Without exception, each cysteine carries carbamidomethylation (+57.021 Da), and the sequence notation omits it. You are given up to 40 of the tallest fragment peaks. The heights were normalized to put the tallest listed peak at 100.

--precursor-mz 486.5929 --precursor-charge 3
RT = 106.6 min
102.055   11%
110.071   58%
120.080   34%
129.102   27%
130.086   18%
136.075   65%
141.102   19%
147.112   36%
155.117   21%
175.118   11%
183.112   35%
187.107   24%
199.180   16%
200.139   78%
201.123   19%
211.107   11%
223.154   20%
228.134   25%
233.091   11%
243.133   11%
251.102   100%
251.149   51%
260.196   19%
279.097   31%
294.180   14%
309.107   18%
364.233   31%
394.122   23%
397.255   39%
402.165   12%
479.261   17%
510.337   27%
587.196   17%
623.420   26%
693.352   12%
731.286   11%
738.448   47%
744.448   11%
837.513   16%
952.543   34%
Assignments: 147.112 [y1 +K], 260.196 [y2 +L], 397.255 [y3 +H], 510.337 [y4 +L], 623.420 [y5 +L], 738.448 [y6 +D], 837.513 [y7 +V], 952.543 [y8 +D], 228.134 [b2 +NL], 129.102 [y1-H2O], 130.086 [y1-NH3], 211.107 [b2-NH3], 200.139 [a2], 223.154 [internal LH-CO], 251.102 [internal DY-CO], 251.149 [internal LH], 279.097 [internal DY], 364.233 [internal LLH], 394.122 [internal DYD], 479.261 [internal DLLH], 110.071 [H immonium], 136.075 [Y immonium]
Suggested sequence: NLDYDVDLLHLK
Confidence: secure, 99%
Chemical formula: C66H104N16O21
Theoretical neutral mass: 1456.7562 Da
Share of listed intensity explained: 72%
Bonds covered: 9 of 11

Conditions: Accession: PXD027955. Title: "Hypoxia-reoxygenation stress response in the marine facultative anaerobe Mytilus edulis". The sample derives from Mytilus edulis. Digestion protease: trypsin. Spectra from Q Exactive.